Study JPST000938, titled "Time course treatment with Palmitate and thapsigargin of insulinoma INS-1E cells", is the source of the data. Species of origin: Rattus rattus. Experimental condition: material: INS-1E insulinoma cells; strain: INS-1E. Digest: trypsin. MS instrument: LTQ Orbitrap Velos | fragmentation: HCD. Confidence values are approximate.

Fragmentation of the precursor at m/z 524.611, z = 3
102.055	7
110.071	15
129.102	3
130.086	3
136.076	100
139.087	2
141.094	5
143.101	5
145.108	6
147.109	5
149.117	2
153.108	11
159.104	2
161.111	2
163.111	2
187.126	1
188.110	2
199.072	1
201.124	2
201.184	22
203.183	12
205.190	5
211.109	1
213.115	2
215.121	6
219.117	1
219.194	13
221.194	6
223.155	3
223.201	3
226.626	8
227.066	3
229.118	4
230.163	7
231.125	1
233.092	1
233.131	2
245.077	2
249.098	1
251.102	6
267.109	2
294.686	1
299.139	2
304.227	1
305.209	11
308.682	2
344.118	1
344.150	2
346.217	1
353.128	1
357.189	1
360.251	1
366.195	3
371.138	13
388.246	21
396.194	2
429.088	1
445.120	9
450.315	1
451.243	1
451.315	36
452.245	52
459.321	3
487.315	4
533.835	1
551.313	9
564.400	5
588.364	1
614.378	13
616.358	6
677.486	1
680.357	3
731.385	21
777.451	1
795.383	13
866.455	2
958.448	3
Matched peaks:
- 102.055: E immonium
- 136.076: Y immonium
- 201.124: internal VE-CO
- 211.109: internal VE-H2O
- 227.066: internal ED-H2O
- 229.118: internal VE
- 245.077: internal ED
- 305.209: whole tag
- 451.315: y1
- 452.245: b1
- 487.315: b2-CH4SO
- 551.313: b2
- 614.378: y2
- 616.358: b3-CH4SO
- 680.357: b3
- 731.385: b4-CH4SO
- 795.383: b4
- 958.448: b5
Possible peptides:
* (+304.21)-M(+15.99)VEDYYK(+304.21) - 0.99
Modifications: an iTRAQ 8-plex tag on the N-terminus, oxidation on M1 and an iTRAQ 8-plex tag on K7
Share of listed intensity explained: 54%
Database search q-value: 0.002
Protein match: Plexin-B2 (Plxnb2, A6K7K6)
Protein positions: 1754-1760
Observed mass: 1570.811 Da
Order not shown by the fragments: none